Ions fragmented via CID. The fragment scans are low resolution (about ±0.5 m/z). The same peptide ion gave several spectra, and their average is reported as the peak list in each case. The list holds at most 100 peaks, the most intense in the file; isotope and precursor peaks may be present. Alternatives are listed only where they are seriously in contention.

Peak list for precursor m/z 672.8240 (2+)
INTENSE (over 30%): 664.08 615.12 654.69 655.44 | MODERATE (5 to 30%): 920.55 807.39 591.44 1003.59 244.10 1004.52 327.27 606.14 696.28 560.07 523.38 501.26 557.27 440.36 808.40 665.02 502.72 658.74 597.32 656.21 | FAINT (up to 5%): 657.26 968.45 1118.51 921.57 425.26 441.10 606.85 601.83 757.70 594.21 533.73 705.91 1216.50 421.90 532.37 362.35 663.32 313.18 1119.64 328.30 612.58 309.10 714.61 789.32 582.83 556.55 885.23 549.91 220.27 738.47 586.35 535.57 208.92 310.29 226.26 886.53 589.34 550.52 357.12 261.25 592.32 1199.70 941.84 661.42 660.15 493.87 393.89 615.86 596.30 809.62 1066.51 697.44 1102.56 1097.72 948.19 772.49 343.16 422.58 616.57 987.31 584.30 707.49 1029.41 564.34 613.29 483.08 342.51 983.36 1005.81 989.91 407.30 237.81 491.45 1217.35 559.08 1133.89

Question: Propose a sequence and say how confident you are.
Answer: KDT(ph)ITSSK(ac)TNK (good)

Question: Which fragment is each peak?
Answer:
261.25 → y2
362.35 → y3
532.37 → y4
807.39 → y7
920.55 → y8
1216.50 → y10
244.10 → b2
425.26 → b3
789.32 → y7-H2O
1003.59 → y9-H3PO4
1118.51 → y10-H3PO4
327.27 → b3-H3PO4
440.36 → b4-H3PO4
1066.51 → b9-H2O
664.08 → p-H2O^2
808.40 → y7 M+1
921.57 → y8 M+1
1004.52 → y9-H3PO4 M+1
1119.64 → y10-H3PO4 M+1
1217.35 → y10 M+1

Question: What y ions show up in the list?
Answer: y2, y3, y4, y7, y8 and y10.